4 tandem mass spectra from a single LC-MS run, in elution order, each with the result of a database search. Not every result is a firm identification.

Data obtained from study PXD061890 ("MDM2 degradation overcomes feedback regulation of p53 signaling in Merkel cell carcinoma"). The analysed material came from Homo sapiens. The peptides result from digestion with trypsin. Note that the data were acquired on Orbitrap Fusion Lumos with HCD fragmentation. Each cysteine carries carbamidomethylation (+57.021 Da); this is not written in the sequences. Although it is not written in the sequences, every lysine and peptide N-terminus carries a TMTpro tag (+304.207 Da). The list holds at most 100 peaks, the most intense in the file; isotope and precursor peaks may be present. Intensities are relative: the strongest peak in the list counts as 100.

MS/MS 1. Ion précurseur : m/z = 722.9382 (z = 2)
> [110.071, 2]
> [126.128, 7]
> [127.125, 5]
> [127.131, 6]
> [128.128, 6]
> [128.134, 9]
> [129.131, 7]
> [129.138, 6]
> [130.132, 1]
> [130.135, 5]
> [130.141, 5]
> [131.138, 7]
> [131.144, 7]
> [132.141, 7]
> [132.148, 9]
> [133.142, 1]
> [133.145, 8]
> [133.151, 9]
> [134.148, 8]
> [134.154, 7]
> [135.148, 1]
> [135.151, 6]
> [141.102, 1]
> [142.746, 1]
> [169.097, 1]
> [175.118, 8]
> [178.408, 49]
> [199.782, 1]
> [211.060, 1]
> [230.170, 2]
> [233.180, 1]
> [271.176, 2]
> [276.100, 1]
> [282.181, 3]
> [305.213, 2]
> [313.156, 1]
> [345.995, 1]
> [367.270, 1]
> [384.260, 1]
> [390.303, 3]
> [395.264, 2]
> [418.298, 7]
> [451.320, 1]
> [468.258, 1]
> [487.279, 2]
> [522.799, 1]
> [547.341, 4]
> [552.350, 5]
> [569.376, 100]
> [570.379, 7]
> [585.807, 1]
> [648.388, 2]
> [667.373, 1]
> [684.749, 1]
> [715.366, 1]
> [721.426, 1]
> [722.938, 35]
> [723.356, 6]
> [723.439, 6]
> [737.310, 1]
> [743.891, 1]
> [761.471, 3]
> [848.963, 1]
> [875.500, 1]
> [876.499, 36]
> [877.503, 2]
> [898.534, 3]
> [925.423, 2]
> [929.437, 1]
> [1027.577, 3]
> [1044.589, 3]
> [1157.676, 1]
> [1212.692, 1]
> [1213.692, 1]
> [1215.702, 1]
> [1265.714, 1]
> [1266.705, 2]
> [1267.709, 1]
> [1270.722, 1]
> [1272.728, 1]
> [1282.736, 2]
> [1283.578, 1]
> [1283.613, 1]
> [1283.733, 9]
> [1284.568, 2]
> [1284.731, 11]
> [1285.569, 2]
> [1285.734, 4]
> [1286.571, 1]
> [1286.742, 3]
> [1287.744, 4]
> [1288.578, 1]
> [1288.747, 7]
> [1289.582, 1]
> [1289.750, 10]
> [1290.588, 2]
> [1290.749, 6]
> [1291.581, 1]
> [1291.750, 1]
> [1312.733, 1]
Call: IETLDPALIR (99%)
Mods: only the fixed ones
Calculated monoisotopic mass: 1443.8622 Da
Precursor mass error: -0.2 ppm
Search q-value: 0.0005
Protein's organism: Homo sapiens
Observed mass: 1443.862 Da
Peak annotations: 126.128 (reporter ion) | 127.125 (reporter ion) | 127.131 (reporter ion) | 128.128 (reporter ion) | 128.134 (reporter ion) | 129.131 (reporter ion) | 129.138 (reporter ion) | 130.132 (reporter ion) | 130.135 (reporter ion) | 130.141 (reporter ion) | 131.138 (reporter ion) | 131.144 (reporter ion) | 132.141 (reporter ion) | 132.148 (reporter ion) | 133.142 (reporter ion) | 133.145 (reporter ion) | 133.151 (reporter ion) | 134.148 (reporter ion) | 134.154 (reporter ion) | 135.148 (reporter ion) | 135.151 (reporter ion) | 141.102 (PA-CO internal) | 169.097 (PA internal) | 175.118 (y1) | 271.176 (y2-NH3) | 282.181 (PAL internal) | 305.213 (whole tag) | 384.260 (y3-NH3) | 390.303 (a1) | 395.264 (PALI internal) | 418.298 (b1) | 547.341 (b2) | 552.350 (y5-NH3) | 569.376 (y5) | 570.379 (y5 13C) | 648.388 (b3) | 667.373 (y6-NH3) | 722.938 (prec++) | 723.439 (prec++ 13C) | 761.471 (b4) | 876.499 (b5) | 877.503 (b5 13C) | 898.534 (y8) | 1027.577 (y9) | 1044.589 (b7) | 1157.676 (b8)

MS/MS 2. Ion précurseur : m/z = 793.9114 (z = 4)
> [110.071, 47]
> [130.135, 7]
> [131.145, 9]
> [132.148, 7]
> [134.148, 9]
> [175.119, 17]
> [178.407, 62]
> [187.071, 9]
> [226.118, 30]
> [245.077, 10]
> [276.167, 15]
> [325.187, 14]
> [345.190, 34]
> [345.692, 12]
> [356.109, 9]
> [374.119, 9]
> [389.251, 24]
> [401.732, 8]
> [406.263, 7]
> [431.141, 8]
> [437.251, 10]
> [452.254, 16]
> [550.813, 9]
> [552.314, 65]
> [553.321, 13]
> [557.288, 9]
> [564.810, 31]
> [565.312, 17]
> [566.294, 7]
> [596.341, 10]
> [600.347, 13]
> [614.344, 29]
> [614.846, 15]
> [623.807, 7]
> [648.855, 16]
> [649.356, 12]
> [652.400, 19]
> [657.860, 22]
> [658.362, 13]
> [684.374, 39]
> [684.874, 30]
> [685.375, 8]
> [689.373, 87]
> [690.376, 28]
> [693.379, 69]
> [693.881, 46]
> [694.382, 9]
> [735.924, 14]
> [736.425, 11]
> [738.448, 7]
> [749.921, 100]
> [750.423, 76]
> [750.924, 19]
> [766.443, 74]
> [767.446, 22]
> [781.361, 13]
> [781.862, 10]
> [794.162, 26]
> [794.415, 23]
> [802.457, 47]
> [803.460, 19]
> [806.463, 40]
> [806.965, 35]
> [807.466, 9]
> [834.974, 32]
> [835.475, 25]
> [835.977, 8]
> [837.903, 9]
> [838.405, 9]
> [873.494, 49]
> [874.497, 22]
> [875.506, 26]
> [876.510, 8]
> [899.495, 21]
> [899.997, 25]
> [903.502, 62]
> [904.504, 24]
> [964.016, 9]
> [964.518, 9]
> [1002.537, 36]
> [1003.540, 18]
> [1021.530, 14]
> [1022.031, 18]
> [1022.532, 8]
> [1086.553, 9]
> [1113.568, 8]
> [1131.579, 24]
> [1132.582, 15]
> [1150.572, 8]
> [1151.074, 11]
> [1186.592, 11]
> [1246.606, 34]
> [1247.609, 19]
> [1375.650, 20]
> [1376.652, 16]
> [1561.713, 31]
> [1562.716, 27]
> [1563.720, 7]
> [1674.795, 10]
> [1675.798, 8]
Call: TFVNHPQVSALLGEEDEEALHYLTR (99%)
Mods: only the fixed ones
Calculated monoisotopic mass: 3171.6161 Da
Precursor mass error: +0.1 ppm
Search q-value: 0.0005
Protein's organism: Homo sapiens
Observed mass: 3171.616 Da
Peak annotations: 110.071 (immonium H) | 130.135 (reporter ion) | 131.145 (reporter ion) | 132.148 (reporter ion) | 134.148 (reporter ion) | 175.119 (y1) | 187.071 (GE internal) | 226.118 (PQ internal) | 245.077 (ED internal) | 276.167 (y2) | 325.187 (PQV internal) | 345.190 (y5++) | 345.692 (y5++ 13C) | 356.109 (EED-H2O internal) | 374.119 (EED internal) | 389.251 (y3) | 401.732 (y6++) | 406.263 (b1) | 431.141 (GEED internal) | 437.251 (y7++) | 452.254 (b5++) | 552.314 (y4) | 553.321 (y4 13C) | 557.288 (y9-H2O++) | 564.810 (b7++) | 565.312 (b7++ 13C) | 566.294 (y9++) | 596.341 (PQVSAL internal) | 614.344 (b8++) | 614.846 (b8++ 13C) | 623.807 (y10++) | 648.855 (b9-H2O++) | 649.356 (b9-H2O++ 13C) | 652.400 (b3) | 657.860 (b9++) | 658.362 (b9++ 13C) | 684.374 (b10-H2O++) | 684.874 (b10-H2O++ 13C) | 685.375 (b10-H2O++ 13C2) | 689.373 (y5) | 690.376 (y5 13C) | 693.379 (b10++) | 693.881 (b10++ 13C) | 694.382 (b10++ 13C2) | 738.448 (a4) | 749.921 (b11++) | 750.423 (b11++ 13C) | 750.924 (b11++ 13C2) | 766.443 (b4) | 767.446 (b4 13C) | 781.361 (y13++) | 781.862 (y13++ 13C) | 802.457 (y6) | 803.460 (y6 13C) | 806.463 (b12++) | 806.965 (b12++ 13C) | 807.466 (b12++ 13C2) | 834.974 (b13++) | 835.475 (b13++ 13C) | 835.977 (b13++ 13C2) | 837.903 (y14++) | 838.405 (y14++ 13C) | 873.494 (y7) | 874.497 (y7 13C) | 875.506 (a5) | 876.510 (a5 13C) | 899.495 (b14++) | 899.997 (b14++ 13C) | 903.502 (b5) | 904.504 (b5 13C) | 964.016 (b15++) | 964.518 (b15++ 13C) | 1002.537 (y8) | 1003.540 (y8 13C) | 1021.530 (b16++) | 1022.031 (b16++ 13C) | 1022.532 (b16++ 13C2) | 1113.568 (y9-H2O) | 1131.579 (y9) | 1132.582 (y9 13C) | 1150.572 (b18++) | 1151.074 (b18++ 13C) | 1246.606 (y10) | 1247.609 (y10 13C) | 1375.650 (y11) | 1376.652 (y11 13C) | 1561.713 (y13) | 1562.716 (y13 13C) | 1563.720 (y13 13C2) | 1674.795 (y14) | 1675.798 (y14 13C)

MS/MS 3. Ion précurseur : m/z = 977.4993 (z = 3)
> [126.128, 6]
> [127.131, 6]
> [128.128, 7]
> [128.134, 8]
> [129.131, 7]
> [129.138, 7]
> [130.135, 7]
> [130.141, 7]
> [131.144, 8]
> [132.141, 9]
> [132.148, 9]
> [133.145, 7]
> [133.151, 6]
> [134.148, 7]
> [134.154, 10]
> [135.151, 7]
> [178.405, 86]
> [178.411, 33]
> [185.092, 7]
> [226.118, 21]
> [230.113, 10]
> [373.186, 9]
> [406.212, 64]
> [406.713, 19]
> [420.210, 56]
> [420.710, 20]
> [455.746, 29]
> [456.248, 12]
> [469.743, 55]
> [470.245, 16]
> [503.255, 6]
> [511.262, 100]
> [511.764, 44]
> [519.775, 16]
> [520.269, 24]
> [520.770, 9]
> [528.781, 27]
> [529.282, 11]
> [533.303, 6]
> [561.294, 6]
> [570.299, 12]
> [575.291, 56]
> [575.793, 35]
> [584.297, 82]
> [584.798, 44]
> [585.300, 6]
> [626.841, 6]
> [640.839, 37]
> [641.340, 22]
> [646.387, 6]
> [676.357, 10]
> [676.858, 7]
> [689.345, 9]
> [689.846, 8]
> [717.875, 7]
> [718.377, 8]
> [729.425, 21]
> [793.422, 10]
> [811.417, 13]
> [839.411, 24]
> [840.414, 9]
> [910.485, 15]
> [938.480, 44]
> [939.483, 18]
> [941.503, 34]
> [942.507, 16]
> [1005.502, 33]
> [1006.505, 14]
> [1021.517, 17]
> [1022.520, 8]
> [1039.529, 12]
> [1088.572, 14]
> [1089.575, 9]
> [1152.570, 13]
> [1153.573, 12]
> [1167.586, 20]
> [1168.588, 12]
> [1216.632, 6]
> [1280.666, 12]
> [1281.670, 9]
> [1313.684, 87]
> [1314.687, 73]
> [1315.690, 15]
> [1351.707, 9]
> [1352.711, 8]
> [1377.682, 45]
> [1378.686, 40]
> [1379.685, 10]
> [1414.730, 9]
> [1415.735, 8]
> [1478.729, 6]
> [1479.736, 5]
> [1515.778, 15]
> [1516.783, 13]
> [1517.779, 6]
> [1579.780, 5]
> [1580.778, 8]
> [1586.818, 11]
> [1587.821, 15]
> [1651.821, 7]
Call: GHN[Ammonia-loss]GWVTQIATTPQFPDM[Oxidation]ILSASR (70%)
Observed mass: 2929.476 Da
Peak annotations: 126.128 (reporter ion) | 127.131 (reporter ion) | 128.128 (reporter ion) | 128.134 (reporter ion) | 129.131 (reporter ion) | 129.138 (reporter ion) | 130.135 (reporter ion) | 130.141 (reporter ion) | 131.144 (reporter ion) | 132.141 (reporter ion) | 132.148 (reporter ion) | 133.145 (reporter ion) | 133.151 (reporter ion) | 134.148 (reporter ion) | 134.154 (reporter ion) | 135.151 (reporter ion) | 226.118 (PQ internal) | 230.113 (TQ internal) | 373.186 (PQF internal) | 420.210 (b5++) | 420.710 (b5++ 13C) | 469.743 (b6++) | 470.245 (b6++ 13C) | 503.255 (y9++) | 511.262 (b7-H2O++) | 511.764 (b7-H2O++ 13C) | 520.269 (b7++) | 520.770 (b7++ 13C) | 533.303 (y5) | 575.291 (b8-H2O++) | 575.793 (b8-H2O++ 13C) | 584.297 (b8++) | 584.798 (b8++ 13C) | 585.300 (b8++ 13C2) | 640.839 (b9++) | 641.340 (b9++ 13C) | 646.387 (y6) | 676.357 (b10++) | 676.858 (b10++ 13C) | 689.345 (y12++) | 689.846 (y12++ 13C) | 717.875 (b11-H2O++) | 718.377 (b11-H2O++ 13C) | 729.425 (y7-CH4SO) | 793.422 (y7) | 811.417 (a5) | 839.411 (b5) | 840.414 (b5 13C) | 910.485 (a6) | 938.480 (b6) | 939.483 (b6 13C) | 941.503 (y9-CH4SO) | 942.507 (y9-CH4SO 13C) | 1005.502 (y9) | 1006.505 (y9 13C) | 1021.517 (b7-H2O) | 1022.520 (b7-H2O 13C) | 1039.529 (b7) | 1088.572 (y10-CH4SO) | 1089.575 (y10-CH4SO 13C) | 1152.570 (y10) | 1153.573 (y10 13C) | 1167.586 (b8) | 1168.588 (b8 13C) | 1216.632 (y11-CH4SO) | 1280.666 (b9) | 1281.670 (b9 13C) | 1313.684 (y12-CH4SO) | 1314.687 (y12-CH4SO 13C) | 1315.690 (y12-CH4SO 13C2) | 1351.707 (b10) | 1352.711 (b10 13C) | 1377.682 (y12) | 1378.686 (y12 13C) | 1379.685 (y12 13C2) | 1414.730 (y13-CH4SO) | 1415.735 (y13-CH4SO 13C) | 1478.729 (y13) | 1479.736 (y13 13C) | 1515.778 (y14-CH4SO) | 1516.783 (y14-CH4SO 13C) | 1517.779 (y14-CH4SO 13C2) | 1579.780 (y14) | 1580.778 (y14 13C) | 1586.818 (y15-CH4SO) | 1587.821 (y15-CH4SO 13C)

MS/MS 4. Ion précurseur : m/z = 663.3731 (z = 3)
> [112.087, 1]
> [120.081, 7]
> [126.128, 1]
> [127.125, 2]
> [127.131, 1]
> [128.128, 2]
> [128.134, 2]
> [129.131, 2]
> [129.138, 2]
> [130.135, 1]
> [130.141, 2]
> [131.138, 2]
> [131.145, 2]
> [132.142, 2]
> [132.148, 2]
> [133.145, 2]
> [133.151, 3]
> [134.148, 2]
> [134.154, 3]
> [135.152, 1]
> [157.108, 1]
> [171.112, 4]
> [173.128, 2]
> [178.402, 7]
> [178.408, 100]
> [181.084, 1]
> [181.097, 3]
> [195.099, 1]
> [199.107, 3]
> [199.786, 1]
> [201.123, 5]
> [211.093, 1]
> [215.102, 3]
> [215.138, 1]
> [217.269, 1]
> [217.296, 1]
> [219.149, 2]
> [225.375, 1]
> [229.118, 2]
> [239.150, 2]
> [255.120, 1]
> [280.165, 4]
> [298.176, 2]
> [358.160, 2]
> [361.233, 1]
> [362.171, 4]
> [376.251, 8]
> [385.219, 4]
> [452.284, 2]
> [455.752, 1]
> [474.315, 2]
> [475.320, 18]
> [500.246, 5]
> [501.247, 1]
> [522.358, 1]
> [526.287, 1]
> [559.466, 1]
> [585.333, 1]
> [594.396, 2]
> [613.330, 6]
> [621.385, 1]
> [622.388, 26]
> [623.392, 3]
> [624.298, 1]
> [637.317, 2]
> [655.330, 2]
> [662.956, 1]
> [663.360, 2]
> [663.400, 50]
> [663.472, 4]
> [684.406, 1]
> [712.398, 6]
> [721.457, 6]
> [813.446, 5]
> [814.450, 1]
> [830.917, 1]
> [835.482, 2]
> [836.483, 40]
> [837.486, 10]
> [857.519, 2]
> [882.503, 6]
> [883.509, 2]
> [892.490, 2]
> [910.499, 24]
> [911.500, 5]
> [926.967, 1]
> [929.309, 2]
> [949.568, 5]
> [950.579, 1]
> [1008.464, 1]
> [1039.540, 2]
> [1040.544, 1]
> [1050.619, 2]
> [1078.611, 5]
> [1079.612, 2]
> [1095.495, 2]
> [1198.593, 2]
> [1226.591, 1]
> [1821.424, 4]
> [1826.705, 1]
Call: AVFVDLEPTVIDE[Dehydrated]VR (25%); or AVFVDLEPTVID[Dehydrated]EVR (15%)
Observed mass: 1987.097 Da
Peak annotations (top candidate): 112.087 (immonium R-NH3) | 120.081 (immonium F) | 126.128 (reporter ion) | 127.125 (reporter ion) | 127.131 (reporter ion) | 128.128 (reporter ion) | 128.134 (reporter ion) | 129.131 (reporter ion) | 129.138 (reporter ion) | 130.135 (reporter ion) | 130.141 (reporter ion) | 131.138 (reporter ion) | 131.145 (reporter ion) | 132.142 (reporter ion) | 132.148 (reporter ion) | 133.145 (reporter ion) | 133.151 (reporter ion) | 134.148 (reporter ion) | 134.154 (reporter ion) | 135.152 (reporter ion) | 157.108 (y1-H2O) | 171.112 (PT-CO internal) | 173.128 (TV-CO internal) | 181.097 (PT-H2O internal) | 199.107 (PT internal) | 201.123 (TV internal) | 215.102 (VD internal) | 229.118 (DL internal) | 280.165 (PTV-H2O internal) | 298.176 (PTV internal) | 358.160 (DLE internal) | 362.171 (FVD internal) | 376.251 (b1) | 385.219 (y3) | 455.752 (y8++) | 475.320 (b2) | 500.246 (y4) | 501.247 (y4 13C) | 526.287 (PTVID internal) | 594.396 (a3) | 613.330 (y5) | 622.388 (b3) | 623.392 (b3 13C) | 637.317 (PTVIDE[Dehydrated] internal) | 712.398 (y6) | 721.457 (b4) | 813.446 (y7) | 814.450 (y7 13C) | 836.483 (b5) | 837.486 (b5 13C) | 892.490 (y8-H2O) | 910.499 (y8) | 911.500 (y8 13C) | 949.568 (b6) | 950.579 (b6 13C) | 1039.540 (y9) | 1040.544 (y9 13C) | 1050.619 (a7) | 1078.611 (b7) | 1079.612 (b7 13C)